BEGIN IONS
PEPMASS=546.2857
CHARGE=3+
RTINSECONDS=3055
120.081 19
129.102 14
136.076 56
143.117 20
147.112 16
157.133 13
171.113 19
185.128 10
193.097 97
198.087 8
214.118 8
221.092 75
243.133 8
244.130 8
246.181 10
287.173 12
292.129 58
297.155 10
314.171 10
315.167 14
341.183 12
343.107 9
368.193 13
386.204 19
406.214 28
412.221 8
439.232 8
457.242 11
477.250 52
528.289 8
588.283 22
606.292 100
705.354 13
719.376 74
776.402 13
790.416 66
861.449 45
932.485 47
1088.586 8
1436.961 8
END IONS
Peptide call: GYAVASGVAAAIEAC(cam)VK (confidence 99%)
Modifications: carbamidomethylation on C15; Calculated mass: 1635.8290 Da; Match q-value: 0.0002; Taxon: Anaerostipes caccae; Measured neutral mass: 1635.835 Da; Residues whose order the peaks leave open: G1-Y2, V4-S6, I12-E13
Peaks accounted for:
mz,ion
129.102,y1-H2O
136.076,imm(Y)
143.117,int(AV-CO)
147.112,y1
157.133,int(AI-CO)
171.113,int(AV)
185.128,int(AI)
193.097,a2
214.118,int(AAA)
221.092,b2
243.133,int(IE)
244.130,int(SGV)
246.181,y2
292.129,b3
314.171,int(AIE)
315.167,int(VASG)
406.214,y3
477.250,y4
588.283,b7-H2O
606.292,b7
705.354,b8
719.376,y6
776.402,b9
790.416,y7
861.449,y8
932.485,y9
1088.586,y11

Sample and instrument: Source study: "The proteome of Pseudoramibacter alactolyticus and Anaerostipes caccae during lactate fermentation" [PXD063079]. Species listed for the study: Anaerostipes caccae and Pseudoramibacter alactolyticus. Enzyme used for proteolysis: trypsin. Peptides were fragmented with HCD and the spectra were recorded on Q Exactive.